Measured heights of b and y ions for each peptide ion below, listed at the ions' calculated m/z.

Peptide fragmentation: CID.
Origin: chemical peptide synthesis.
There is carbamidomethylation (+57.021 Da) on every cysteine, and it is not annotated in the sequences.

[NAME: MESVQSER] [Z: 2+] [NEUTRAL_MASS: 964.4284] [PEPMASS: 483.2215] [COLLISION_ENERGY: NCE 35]
Mass,intensity [%],Annotation
834.395,12.4,y7
791.324,2.9,b7
705.353,100.0,y6
662.281,0.8,b6
618.321,11.7,y5
575.249,5.2,b5
519.252,27.9,y4
447.191,5.3,b4
417.701,2.7,y7++
391.194,18.1,y3
353.180,1.6,y6++
348.122,7.5,b3
309.664,0.6,y5++
304.162,2.3,y2
261.090,42.0,b2
260.130,1.4,y4++
175.119,3.8,y1
$$$$

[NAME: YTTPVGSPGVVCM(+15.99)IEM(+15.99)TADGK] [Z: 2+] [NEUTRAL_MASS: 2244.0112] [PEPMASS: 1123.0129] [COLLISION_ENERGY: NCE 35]
Mass,intensity [%],Annotation
1980.907,0.2,y19
1926.865,1.2,b18
1879.860,2.3,y18
1855.828,1.4,b17
1782.807,1.1,y17
1754.780,2.2,b16
1683.739,19.9,y16
1626.717,9.8,y15
1607.744,3.6,b15
1539.685,80.1,y14
1478.702,7.3,b14
1442.632,7.6,y13
1385.611,3.3,y12
1365.618,1.6,b13
1286.542,24.8,y11
1218.582,1.7,b12
1187.474,22.8,y10
1058.552,31.4,b11
1041.481,5.3,y20++
1027.443,2.9,y9
990.957,42.7,y19++
959.483,9.0,b10
940.434,100.0,y18++
891.907,3.2,y17++
880.408,6.8,y8
860.415,1.7,b9
842.373,10.1,y16++
813.862,1.0,y15++
803.393,0.9,b8
770.346,6.1,y14++
767.324,7.2,y7
721.820,1.3,y13++
706.341,9.5,b7
693.309,2.8,y12++
643.775,1.0,y11++
638.281,4.8,y6
619.309,1.4,b6
594.241,0.6,y10++
562.287,2.3,b5
491.246,5.2,y5
463.219,0.4,b4
390.198,0.8,y4
366.166,0.2,b3
319.161,0.5,y3
$$$$

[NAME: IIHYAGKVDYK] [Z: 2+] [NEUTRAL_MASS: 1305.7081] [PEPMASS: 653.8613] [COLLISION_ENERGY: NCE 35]
Mass,intensity [%],Annotation
1193.631,0.6,y10
1160.610,12.2,b10
1080.547,10.8,y9
997.547,75.0,b9
943.488,36.5,y8
882.520,5.4,b8
783.451,5.0,b7
780.425,25.6,y7
709.388,15.9,y6
655.356,0.2,b6
598.335,24.4,b5
597.319,16.8,y10++
580.809,11.2,b10++
540.777,100.0,y9++
527.298,9.1,b4
524.271,7.6,y4
499.277,4.9,b9++
472.248,1.5,y8++
425.203,4.9,y3
392.229,1.2,b7++
364.234,16.0,b3
355.198,1.2,y6++
328.182,1.2,b6++
310.176,40.7,y2
227.175,1.7,b2
$$$$

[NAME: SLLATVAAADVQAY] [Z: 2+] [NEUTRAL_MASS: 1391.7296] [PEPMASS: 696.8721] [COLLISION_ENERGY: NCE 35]
Mass,intensity [%],Annotation
1305.705,0.2,y13
1211.663,38.5,b13
1192.621,1.8,y12
1140.626,29.9,b12
1079.537,16.3,y11
1012.567,25.7,b11
1008.500,23.0,y10
913.499,36.6,b10
907.452,32.1,y9
808.384,88.1,y8
798.472,70.2,b9
737.346,62.3,y7
727.435,43.9,b8
666.309,100.0,y6
656.398,44.6,b7
595.272,73.7,y5
585.361,41.7,b6
486.292,17.6,b5
480.245,18.9,y4
385.245,11.5,b4
381.177,16.4,y3
314.207,6.3,b3
253.118,11.9,y2
201.123,1.9,b2
$$$$

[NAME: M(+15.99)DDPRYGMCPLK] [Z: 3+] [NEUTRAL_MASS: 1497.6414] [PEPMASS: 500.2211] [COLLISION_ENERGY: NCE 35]
Mass,intensity [%],Annotation
1142.406,0.1,b9
982.376,0.1,b8
868.406,0.2,y7
851.335,0.1,b7
794.314,0.1,b6
705.342,0.3,y6
676.310,3.2,y11++
648.321,0.6,y5
631.250,0.2,b5
620.233,0.5,b10++
618.797,2.3,y10++
571.707,0.4,b9++
561.283,100.0,y9++
517.280,1.2,y4
512.757,0.2,y8++
491.691,1.6,b8++
434.706,0.2,y7++
426.171,0.5,b7++
378.097,32.7,b3
357.250,1.1,y3
353.175,0.4,y6++
324.664,0.6,y5++
316.129,0.3,b5++
263.070,9.0,b2
260.197,0.1,y2
259.144,0.5,y4++
179.128,0.1,y3++
147.113,0.1,y1
$$$$

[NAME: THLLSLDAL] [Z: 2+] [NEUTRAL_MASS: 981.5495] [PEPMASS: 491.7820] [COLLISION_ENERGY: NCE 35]
Mass,intensity [%],Annotation
851.462,97.2,b8
780.425,34.3,b7
744.450,1.3,y7
665.398,22.7,b6
631.366,1.5,y6
552.314,12.4,b5
518.282,10.4,y5
465.282,25.3,b4
431.250,5.1,y4
426.235,100.0,b8++
390.716,5.8,b7++
352.198,3.7,b3
333.203,1.0,b6++
318.166,10.4,y3
239.114,2.0,b2
233.145,0.1,b4++
203.139,13.4,y2
132.102,0.1,y1
$$$$